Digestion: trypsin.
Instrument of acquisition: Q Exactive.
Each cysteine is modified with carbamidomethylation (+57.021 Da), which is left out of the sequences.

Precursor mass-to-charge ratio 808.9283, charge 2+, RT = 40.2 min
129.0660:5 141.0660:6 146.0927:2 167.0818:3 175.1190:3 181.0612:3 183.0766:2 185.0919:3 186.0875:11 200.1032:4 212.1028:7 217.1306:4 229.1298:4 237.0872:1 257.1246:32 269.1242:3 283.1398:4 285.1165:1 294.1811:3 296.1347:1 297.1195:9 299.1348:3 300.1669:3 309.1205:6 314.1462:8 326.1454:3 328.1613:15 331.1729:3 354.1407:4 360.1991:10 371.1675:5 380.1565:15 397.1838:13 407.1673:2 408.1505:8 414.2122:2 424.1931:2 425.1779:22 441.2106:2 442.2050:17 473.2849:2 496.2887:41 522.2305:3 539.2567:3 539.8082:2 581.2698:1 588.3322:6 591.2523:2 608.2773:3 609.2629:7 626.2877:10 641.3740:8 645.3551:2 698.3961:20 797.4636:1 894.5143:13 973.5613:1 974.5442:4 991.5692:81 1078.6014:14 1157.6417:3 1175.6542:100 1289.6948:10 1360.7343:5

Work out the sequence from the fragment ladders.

The precursor at m/z 808.9283 with charge 2+ has a neutral mass of 1615.842 Da.

Starting from water plus a proton (19.018), the y series reads from the C-terminus:
y1 175.1190: +156.1012 = R
y3 360.1991: +185.0801 = possibly A + N, or G + Q
y4 473.2849: +113.0858 = L/I
y6 641.3740: +168.0891 = possibly A + P
y7 698.3961: +57.0221 = G
y8 797.4636: +99.0675 = V
y9 894.5143: +97.0507 = P
y10 991.5692: +97.0549 = P
y11 1078.6014: +87.0322 = S
y12 1175.6542: +97.0528 = P
y13 1289.6948: +114.0406 = N
y14 1360.7343: +71.0395 = A
Delta mass, final y ion to intact peptide (MH+): 256.12 = a gap consistent with Q + Q

b ladder from the N-terminus, baseline proton = 1.007:
b? 129.0660: +128.0587 = possibly Q, or A + G
b? 257.1246: +128.0586 = Q
b? 328.1613: +71.0367 = A
b? 442.2050: +114.0437 = N
b? 539.2567: +97.0517 = P
b? 626.2877: +87.0310 = S

Putting the steps together: [gap 128.0587]QANPSPPVG[gap 168.0891]L[gap 185.0801]R. This is not a full sequence. Each L may be isoleucine.

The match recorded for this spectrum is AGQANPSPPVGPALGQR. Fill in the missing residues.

AG accounts for the 128.0587 gap (calc. 128.059).
PA accounts for the 168.0891 gap (calc. 168.090).
GQ accounts for the 185.0801 gap (calc. 185.080).
The peptide's calculated mass is 1615.843 Da.

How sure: almost certain, 99%
Labelled peaks: 1175.6542 [y12], 991.5692 [y10], 496.2887 [y10++], 257.1246 [b3], 425.1779 [b5-NH3], 698.3961 [y7], 442.2050 [b5], 328.1613 [b4], 1078.6014 [y11], 894.5143 [y9], 186.0875 [int(GQ)], 1289.6948 [y13], 360.1991 [y3], 626.2877 [b7], 641.3740 [y6], 314.1462 [int(QAN)], 212.1028 [int(NP)], 609.2629 [b7-NH3], 588.3322 [y12++], 371.1675 [int(GQAN)], 129.0660 [b2], 1360.7343 [y14], 200.1032 [int(QA)], 283.1398 [int(ANP)], 229.1298 [a3], 974.5442 [y10-NH3], 175.1190 [y1], 185.0919 [int(PS)], 300.1669 [a4], 522.2305 [b6-NH3], 299.1348 [int(NPS)], 1157.6417 [y12-H2O], 294.1811 [int(PPV)], 608.2773 [b7-H2O], 539.2567 [b6], 167.0818 [int(PS-H2O)], 645.3551 [y13++], 473.2849 [y4], 414.2122 [a5], 424.1931 [b5-H2O], 539.8082 [y11++], 797.4636 [y8]